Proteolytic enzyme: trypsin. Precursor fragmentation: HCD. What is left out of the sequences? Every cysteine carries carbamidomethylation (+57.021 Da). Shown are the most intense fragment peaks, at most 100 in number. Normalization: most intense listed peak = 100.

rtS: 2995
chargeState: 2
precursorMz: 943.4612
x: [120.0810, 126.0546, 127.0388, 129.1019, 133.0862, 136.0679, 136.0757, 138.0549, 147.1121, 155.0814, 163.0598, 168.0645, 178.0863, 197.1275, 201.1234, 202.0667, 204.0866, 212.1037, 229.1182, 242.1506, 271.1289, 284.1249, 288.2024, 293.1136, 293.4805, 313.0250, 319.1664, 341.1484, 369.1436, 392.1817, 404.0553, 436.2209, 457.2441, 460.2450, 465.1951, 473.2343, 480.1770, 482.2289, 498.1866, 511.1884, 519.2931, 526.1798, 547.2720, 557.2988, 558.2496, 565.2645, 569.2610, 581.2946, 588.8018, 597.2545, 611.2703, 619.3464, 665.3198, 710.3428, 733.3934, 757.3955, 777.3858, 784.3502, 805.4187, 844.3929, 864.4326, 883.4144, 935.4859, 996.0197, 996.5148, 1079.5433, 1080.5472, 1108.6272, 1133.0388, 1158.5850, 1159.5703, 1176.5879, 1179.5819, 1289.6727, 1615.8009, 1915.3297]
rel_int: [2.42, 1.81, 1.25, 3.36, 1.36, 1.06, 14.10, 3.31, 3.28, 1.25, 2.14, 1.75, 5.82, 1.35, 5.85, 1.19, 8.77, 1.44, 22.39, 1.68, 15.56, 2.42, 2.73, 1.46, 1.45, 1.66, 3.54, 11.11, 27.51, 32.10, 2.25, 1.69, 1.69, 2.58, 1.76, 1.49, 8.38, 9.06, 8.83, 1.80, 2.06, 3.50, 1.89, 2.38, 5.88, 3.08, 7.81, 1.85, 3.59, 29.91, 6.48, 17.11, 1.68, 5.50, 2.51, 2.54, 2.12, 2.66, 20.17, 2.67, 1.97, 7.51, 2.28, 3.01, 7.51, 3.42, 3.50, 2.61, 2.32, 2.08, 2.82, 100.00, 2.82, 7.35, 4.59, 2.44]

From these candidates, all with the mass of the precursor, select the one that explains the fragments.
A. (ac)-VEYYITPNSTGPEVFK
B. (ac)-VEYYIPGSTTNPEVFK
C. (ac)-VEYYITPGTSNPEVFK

The answer is (ac)-VEYYIPGSTTNPEVFK, option B.

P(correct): 0.99
Peak assignments:
  120.0810 immonium F
  129.1019 y(1)-H2O
  136.0757 immonium Y
  147.1121 y(1)
  155.0814 int(PG)
  201.1234 int(EV-CO)
  212.1037 int(NP)
  229.1182 int(EV)
  271.1289 b(2)
  293.1136 int(EY)
  341.1484 int(NPE)
  558.2496 int(PGSTTN)
  569.2610 a(4)
  588.8018 y(11)++
  597.2545 b(4)
  619.3464 y(5)
  710.3428 b(5)
  733.3934 y(6)
  935.4859 y(8)
  1079.5433 y(10)
  1080.5472 y(10) isotope
  1158.5850 y(11)-H2O
  1159.5703 y(11)-NH3
  1176.5879 y(11)
  1289.6727 y(12)
  1615.8009 y(14)